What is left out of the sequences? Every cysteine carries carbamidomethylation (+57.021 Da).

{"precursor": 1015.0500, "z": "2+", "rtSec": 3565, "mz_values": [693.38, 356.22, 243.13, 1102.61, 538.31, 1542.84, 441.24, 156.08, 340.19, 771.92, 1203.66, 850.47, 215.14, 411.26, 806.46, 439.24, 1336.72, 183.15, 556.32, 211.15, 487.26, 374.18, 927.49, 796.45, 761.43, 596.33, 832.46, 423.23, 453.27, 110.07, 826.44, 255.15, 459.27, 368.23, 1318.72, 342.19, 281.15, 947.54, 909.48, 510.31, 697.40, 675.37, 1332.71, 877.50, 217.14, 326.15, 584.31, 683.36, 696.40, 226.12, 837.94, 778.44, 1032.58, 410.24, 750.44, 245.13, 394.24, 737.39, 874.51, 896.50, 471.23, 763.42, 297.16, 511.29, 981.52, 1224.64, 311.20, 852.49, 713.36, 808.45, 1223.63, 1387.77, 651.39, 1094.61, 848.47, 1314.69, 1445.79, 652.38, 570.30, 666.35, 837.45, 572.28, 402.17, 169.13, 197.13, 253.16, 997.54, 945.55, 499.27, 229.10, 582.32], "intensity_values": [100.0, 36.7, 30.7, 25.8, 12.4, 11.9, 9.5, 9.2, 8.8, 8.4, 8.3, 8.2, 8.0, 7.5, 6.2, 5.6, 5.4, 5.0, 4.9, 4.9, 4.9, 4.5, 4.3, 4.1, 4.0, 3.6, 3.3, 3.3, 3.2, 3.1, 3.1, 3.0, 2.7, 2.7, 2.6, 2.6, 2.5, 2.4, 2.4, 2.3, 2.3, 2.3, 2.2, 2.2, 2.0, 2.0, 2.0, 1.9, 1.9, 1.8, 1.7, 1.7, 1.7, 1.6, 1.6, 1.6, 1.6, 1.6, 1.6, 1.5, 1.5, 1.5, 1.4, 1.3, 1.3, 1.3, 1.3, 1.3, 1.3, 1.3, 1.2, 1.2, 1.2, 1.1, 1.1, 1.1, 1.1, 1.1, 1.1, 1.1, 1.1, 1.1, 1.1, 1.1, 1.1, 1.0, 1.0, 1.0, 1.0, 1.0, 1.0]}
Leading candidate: LELMPLETPQALPPMLVH (confident)
Modifications: none
Monoisotopic mass: 2028.0788 Da
Precursor mass error: +3.3 ppm
Explained intensity: 82%
Backbone bonds with an ion: 15 of 17
Precursor neutral mass: 2028.085 Da
Interpreted peaks: 110.07 (imm. H) | 156.08 (y1) | 183.15 (internal PL-CO) | 211.15 (internal PL) | 215.14 (a2) | 217.14 (internal LM-CO) | 226.12 (internal PQ) | 229.10 (internal MP) | 243.13 (b2) | 245.13 (internal LM) | 255.15 (y2) | 297.16 (internal PQA) | 326.15 (internal PPM) | 340.19 (internal PLE) | 342.19 (internal LMP) | 356.22 (b3) | 368.23 (y3) | 374.18 (internal ELM) | 410.24 (internal PQAL) | 439.24 (internal LPPM) | 441.24 (internal PLET) | 459.27 (a4) | 471.23 (internal ELMP) | 487.26 (b4) | 499.27 (y4) | 538.31 (internal PPMLV) | 556.32 (a5) | 584.31 (b5) | 596.33 (y5) | 666.35 (internal PLETPQ) | 693.38 (y6) | 697.40 (b6) | 771.92 (y14++) | 806.46 (y7) | 826.44 (b7) | 837.45 (y15++) | 837.94 (y15++ isotope) | 877.50 (y8) | 909.48 (b8-H2O) | 927.49 (b8) | 1102.61 (y10) | 1203.66 (y11) | 1223.63 (b11) | 1314.69 (y12-H2O) | 1318.72 (b12-H2O) | 1332.71 (y12) | 1336.72 (b12) | 1445.79 (y13) | 1542.84 (y14)

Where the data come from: This one is from Homo sapiens. Spectra were acquired by HCD fragmentation.